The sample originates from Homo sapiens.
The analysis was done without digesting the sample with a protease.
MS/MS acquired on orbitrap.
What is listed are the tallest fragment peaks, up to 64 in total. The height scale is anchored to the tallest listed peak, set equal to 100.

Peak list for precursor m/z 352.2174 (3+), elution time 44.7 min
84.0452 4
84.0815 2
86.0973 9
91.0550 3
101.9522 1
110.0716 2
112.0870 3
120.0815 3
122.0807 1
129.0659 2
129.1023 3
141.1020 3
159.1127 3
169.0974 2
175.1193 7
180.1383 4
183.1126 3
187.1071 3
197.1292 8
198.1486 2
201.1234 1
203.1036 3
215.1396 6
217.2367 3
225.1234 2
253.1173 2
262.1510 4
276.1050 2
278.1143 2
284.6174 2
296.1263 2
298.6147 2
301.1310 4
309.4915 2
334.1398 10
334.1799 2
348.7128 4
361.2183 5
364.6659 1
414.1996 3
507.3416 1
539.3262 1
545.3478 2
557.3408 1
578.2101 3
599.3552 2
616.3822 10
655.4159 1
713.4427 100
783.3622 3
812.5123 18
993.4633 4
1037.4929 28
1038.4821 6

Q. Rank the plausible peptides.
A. EIVPATLRR
Conf.: 0.98
Alternatives: none

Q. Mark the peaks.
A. 713.44 -> y(6) | 812.51 -> y(7) | 86.10 -> imm L/I | 197.13 -> internal-VP | 175.12 -> y(1) | 215.14 -> a(2) | 348.71 -> y(6)-NH3++ | 84.05 -> imm E-H2O | 141.10 -> internal-PA-CO | 112.09 -> imm R-NH3 | 169.10 -> internal-PA | 545.35 -> y(4) | 225.12 -> b(2)-H2O

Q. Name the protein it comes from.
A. Small ribosomal subunit protein eS10 (RPS10, P46783), residues 88 to 96.

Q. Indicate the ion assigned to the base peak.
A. m/z 713.4427 is due to y(6), that is, the last 6 residues (PATLRR), charge 1+.